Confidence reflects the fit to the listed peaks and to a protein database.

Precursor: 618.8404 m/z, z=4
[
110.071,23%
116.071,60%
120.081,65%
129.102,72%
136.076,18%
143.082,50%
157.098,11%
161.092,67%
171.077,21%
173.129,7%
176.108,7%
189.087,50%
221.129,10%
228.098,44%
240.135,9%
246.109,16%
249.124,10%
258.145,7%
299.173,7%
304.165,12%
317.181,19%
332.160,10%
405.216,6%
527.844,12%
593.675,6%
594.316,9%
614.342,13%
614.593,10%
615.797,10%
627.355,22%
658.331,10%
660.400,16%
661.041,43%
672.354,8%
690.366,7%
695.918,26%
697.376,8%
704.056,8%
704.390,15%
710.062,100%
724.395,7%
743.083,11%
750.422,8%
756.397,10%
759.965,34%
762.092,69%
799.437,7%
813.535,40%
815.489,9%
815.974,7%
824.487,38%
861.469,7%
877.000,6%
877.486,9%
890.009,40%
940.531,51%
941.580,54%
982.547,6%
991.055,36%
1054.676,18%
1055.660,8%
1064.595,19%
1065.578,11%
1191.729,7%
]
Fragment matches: y20+++ = 710.06, int(GV-CO) = 129.10, y22+++ = 762.09, a2+ = 161.09, immonium F = 120.08, y18++ = 940.53, b2+ = 189.09, b3-H2O+ = 228.10, y19+++ = 661.04, y17++ = 890.01, y8+ = 813.54, y16++ = 824.49, y19++ = 991.06, y15++ = 759.97, y14++ = 695.92, immonium H = 110.07, y18+++ = 627.36, b2-H2O+ = 171.08, y20++ = 1064.60, y10+ = 1054.68, b3+ = 246.11, y13++ = 660.40, parent-H2O++++ = 614.34, y10++ = 527.84, int(GVF) = 304.17, y21+++ = 743.08, int(GV) = 157.10, int(FT-CO) = 221.13, b20+++ = 658.33, int(FT) = 249.12, parent-H2O++++ M+1 = 614.59, int(EK-H2O) = 240.14, y16-H2O++ = 815.49, int(LQG) = 299.17, y11+ = 1191.73, y16-NH3++ = 815.97, int(EK) = 258.15, int(TGVF) = 405.22, y17+++ = 593.68, y19-NH3++ = 982.55
Candidate peptides:
* STGVFTTMEKAGAHLQGGAKRVII [0.99]
Chemical formula: C108H182N32O32S
Monoisotopic mass: 2471.3319 Da
Mass error: +0.3 ppm
Species: Homo sapiens
Precursor neutral mass: 2471.332 Da

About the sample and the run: The study covers Escherichia coli and Homo sapiens. The sample: strain: A549; material: cells. The analysis was done without digesting the sample with a protease. Acquired on Orbitrap Exploris 480 with HCD.